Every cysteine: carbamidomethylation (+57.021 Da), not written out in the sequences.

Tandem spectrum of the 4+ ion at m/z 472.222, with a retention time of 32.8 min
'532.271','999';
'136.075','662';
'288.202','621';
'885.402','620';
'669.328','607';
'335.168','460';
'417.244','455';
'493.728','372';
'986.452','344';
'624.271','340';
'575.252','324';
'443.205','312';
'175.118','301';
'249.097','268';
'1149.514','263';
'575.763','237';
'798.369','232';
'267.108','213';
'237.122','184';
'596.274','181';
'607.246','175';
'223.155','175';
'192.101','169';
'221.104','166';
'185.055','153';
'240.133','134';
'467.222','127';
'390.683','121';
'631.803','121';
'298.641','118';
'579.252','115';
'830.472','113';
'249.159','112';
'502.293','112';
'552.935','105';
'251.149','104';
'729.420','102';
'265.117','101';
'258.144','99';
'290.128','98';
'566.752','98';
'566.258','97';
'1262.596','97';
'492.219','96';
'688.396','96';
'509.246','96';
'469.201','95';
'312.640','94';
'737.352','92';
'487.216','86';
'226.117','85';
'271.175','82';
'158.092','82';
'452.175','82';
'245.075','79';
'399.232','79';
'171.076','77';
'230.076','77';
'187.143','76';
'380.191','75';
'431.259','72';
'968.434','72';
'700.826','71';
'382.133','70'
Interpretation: DNKEHIYTSEHDELR (firm, 99%)
Elemental formula: C79H120N24O30
Taxon: Mytilus edulis
Peptide ends: one end was not made by the enzyme
Identified fragments: y(1) = 175.118 | y(2) = 288.202 | y(3) = 417.244 | y(4) = 532.271 | y(5) = 669.328 | y(5)^2 = 335.168 | y(6) = 798.369 | y(7) = 885.402 | y(7)^2 = 443.205 | y(8) = 986.452 | y(8)^2 = 493.728 | y(9) = 1149.514 | y(10) = 1262.596 | y(10)^2 = 631.803 | y(11)^3 = 467.222 | y(13)^3 = 552.935 | b(2) = 230.076 | b(4) = 487.216 | b(5) = 624.271 | b(5)^2 = 312.640 | b(6) = 737.352 | y(1)-NH3 = 158.092 | y(2)-NH3 = 271.175 | y(3)-H2O = 399.232 | y(6)-H2O^2 = 390.683 | y(8)-H2O = 968.434 | y(9)-H2O^2 = 566.258 | y(9)-NH3^2 = 566.752 | b(3)-NH3^2 = 171.076 | b(4)-H2O = 469.201 | b(5)-NH3 = 607.246 | a(5) = 596.274 | internal-HI-CO = 223.155 | internal-YT-CO = 237.122 | internal-KE-H2O = 240.133 | internal-DE = 245.075 | internal-EH-H2O = 249.097 | internal-HI = 251.149 | internal-KE = 258.144 | internal-YT = 265.117 | internal-EH = 267.108 | internal-EHI = 380.191 | internal-EHD = 382.133 | internal-NKEH = 509.246 | immonium Y = 136.075

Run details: Material from Mytilus edulis was analysed. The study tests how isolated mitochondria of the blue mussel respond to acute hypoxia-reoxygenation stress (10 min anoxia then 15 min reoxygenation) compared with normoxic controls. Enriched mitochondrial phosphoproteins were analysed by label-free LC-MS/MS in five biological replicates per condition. Conditions of this sample: material: digestive gland mitochondria; extract: phosphoprotein enrichment; treatment: normoxic control. Enzyme used for proteolysis: trypsin. Data acquired on Q Exactive.